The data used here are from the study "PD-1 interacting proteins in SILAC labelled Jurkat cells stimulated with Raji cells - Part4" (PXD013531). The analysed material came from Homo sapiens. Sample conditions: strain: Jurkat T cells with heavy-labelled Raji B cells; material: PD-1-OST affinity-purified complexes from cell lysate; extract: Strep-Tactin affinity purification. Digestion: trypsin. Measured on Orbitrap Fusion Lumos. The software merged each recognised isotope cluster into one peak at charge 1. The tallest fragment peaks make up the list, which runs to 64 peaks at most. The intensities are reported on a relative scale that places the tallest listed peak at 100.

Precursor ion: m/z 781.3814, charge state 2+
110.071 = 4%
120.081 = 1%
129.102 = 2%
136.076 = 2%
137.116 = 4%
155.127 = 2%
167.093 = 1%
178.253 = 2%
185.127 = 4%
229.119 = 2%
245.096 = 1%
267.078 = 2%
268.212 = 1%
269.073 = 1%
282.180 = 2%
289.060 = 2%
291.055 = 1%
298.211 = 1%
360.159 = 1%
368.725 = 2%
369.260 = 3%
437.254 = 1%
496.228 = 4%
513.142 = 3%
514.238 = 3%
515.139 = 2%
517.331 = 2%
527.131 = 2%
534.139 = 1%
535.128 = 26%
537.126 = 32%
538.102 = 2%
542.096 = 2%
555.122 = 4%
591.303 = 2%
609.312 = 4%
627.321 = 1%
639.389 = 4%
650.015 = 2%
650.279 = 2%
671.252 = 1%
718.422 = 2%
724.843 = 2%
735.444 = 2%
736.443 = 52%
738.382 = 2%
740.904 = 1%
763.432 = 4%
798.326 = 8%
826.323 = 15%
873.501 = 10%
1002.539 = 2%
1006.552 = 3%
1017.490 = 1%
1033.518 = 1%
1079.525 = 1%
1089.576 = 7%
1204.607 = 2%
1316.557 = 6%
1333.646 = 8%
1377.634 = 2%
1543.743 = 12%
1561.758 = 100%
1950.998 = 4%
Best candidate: LDEDSEHPPMILR[+10.0083] (99%)
Mass error: +0.1 ppm; Share of listed intensity explained: 58%; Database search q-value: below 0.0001; From protein: WD repeat domain phosphoinositide-interacting protein 2 (WIPI2, Q9Y4P8); Species: Homo sapiens; Precursor neutral mass: 1560.748 Da
Assigned peaks:
m/z 1561.758: prec+
m/z 736.443: y6+
m/z 826.323: b7+
m/z 873.501: y7+
m/z 798.326: a7+
m/z 1333.646: y11+
m/z 1089.576: y9+
m/z 639.389: y5+
m/z 185.127: y1+
m/z 110.071: immonium H
m/z 1377.634: b12+
m/z 1002.539: y8+
m/z 1204.607: y10+
m/z 229.119: b2+
m/z 724.843: y12++
m/z 368.725: y6++
m/z 437.254: y7++
m/z 298.211: y2+
m/z 671.252: b6-H2O+